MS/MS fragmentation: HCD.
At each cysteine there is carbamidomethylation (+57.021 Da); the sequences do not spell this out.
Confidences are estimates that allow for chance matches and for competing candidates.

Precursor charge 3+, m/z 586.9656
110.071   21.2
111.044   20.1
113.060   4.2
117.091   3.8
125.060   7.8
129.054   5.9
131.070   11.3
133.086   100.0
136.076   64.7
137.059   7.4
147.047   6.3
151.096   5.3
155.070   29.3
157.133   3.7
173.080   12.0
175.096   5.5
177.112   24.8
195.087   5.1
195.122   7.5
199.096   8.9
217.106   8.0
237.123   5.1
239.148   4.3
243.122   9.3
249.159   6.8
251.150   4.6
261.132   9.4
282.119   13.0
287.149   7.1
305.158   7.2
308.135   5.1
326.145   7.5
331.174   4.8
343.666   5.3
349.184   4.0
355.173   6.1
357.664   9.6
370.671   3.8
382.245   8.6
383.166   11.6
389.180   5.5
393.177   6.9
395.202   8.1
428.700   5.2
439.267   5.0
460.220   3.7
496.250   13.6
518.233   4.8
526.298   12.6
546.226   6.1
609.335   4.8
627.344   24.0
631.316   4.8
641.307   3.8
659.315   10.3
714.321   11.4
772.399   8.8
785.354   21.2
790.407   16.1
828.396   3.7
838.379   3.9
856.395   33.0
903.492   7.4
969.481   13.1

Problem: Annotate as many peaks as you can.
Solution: 382.25 -> y3, 439.27 -> y4, 526.30 -> y5, 627.34 -> y6, 790.41 -> y7, 903.49 -> y8, 326.15 -> b3, 714.32 -> b6, 357.66 -> b6 2+, 785.35 -> b7, 856.40 -> b8, 428.70 -> b8 2+, 969.48 -> b9, 609.34 -> y6-H2O, 772.40 -> y7-H2O, 308.14 -> b3-H2O, 838.38 -> b8-H2O, 828.40 -> a8, 282.12 -> SGH internal, 383.17 -> TSGH internal, 389.18 -> PYQ internal, 395.20 -> SGHL internal, 460.22 -> PYQA internal, 110.07 -> H immonium, 136.08 -> Y immonium

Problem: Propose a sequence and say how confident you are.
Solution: TSHPYQAALYTSGHLL (99%)

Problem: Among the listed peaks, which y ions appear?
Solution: y3, y4, y5, y6, y7 and y8.

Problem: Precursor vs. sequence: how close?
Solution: Error +0.7 ppm vs. calculated m/z 586.9652.

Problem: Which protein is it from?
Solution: Kallikrein-6 (KLK6, Q92876), residues 31 to 46.

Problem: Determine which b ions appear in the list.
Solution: b3, b6, b7, b8 and b9.